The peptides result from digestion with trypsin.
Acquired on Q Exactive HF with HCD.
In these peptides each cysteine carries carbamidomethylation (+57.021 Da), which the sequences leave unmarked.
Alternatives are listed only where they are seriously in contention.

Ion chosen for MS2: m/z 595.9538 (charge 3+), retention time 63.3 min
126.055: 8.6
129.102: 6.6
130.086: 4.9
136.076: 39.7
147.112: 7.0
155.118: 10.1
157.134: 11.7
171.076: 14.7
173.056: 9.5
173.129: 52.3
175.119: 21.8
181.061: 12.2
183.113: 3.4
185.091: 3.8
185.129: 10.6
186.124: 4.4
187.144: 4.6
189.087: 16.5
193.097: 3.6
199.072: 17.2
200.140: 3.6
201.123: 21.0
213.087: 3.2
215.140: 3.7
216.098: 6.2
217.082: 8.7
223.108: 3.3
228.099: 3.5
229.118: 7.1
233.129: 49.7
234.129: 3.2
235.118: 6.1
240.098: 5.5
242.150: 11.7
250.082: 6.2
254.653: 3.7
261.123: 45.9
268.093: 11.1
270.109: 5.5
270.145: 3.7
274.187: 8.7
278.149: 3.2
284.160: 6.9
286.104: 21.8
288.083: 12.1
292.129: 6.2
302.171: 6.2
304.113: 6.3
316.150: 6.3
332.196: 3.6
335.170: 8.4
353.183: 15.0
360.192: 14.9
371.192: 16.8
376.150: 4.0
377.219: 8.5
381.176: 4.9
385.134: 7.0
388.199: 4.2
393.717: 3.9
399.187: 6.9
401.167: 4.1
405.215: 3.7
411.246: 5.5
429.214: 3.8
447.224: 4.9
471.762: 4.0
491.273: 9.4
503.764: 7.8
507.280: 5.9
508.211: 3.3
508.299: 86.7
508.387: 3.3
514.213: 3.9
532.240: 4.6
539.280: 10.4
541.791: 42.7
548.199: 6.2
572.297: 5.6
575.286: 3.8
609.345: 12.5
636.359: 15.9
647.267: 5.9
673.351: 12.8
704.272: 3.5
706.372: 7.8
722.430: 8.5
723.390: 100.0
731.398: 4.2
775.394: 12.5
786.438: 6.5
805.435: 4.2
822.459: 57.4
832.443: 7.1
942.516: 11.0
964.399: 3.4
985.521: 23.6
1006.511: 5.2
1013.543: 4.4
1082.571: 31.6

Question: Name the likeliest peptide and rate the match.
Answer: ESSIDGDPYVSQPHVR (0.99)

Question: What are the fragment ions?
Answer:
immonium Y: 136.076
int(DG): 173.056
int(SI-CO): 173.129
y1: 175.119
int(SI-H2O): 183.113
int(DP-CO): 185.091
a2: 189.087
b2-H2O: 199.072
int(SI): 201.123
int(DP): 213.087
int(SQ): 216.098
b2: 217.082
int(ID): 229.118
int(PY-CO): 233.129
int(PH): 235.118
y4^2: 254.653
int(PY): 261.123
int(GDP): 270.109
y2: 274.187
b3-H2O: 286.104
int(DGD): 288.083
b3: 304.113
int(SID): 316.150
int(PYV): 360.192
int(DPY): 376.150
int(DGDP): 385.134
b4-H2O: 399.187
int(IDGD): 401.167
y3: 411.246
int(PYVS): 447.224
y4-NH3: 491.273
y4: 508.299
b5-H2O: 514.213
y9^2: 541.791
int(PYVSQ): 575.286
y5: 636.359
b7: 704.272
y6: 723.390
y7-NH3: 805.435
y7: 822.459
b9: 964.399
y8: 985.521
y9: 1082.571

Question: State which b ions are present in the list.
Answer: b2, b3, b7 and b9.

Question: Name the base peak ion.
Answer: For m/z 723.390, the assignment is y6: the last 6 residues (SQPHVR), charge 1+.

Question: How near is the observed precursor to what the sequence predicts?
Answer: From the calculated m/z, 595.9516, an error of +3.7 ppm follows.